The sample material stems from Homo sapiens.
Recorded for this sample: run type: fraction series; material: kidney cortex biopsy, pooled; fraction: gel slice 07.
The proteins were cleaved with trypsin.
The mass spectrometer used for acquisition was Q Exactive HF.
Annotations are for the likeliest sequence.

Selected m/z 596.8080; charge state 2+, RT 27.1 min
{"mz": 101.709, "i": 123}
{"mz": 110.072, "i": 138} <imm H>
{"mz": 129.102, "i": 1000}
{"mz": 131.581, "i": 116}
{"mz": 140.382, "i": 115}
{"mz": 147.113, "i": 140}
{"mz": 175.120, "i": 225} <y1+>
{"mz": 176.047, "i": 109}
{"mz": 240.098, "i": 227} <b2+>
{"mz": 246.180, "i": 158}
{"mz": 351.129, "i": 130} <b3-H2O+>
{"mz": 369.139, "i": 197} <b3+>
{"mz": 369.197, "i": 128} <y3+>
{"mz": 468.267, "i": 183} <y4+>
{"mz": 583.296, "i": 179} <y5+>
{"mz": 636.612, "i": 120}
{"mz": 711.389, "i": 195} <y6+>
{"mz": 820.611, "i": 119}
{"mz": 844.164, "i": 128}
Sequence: (pyro)-QQELKDVGHR
Match confidence: 0.99
Intensity explained: 43%
Bonds covered: 7 of 9
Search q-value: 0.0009
Taxon: Homo sapiens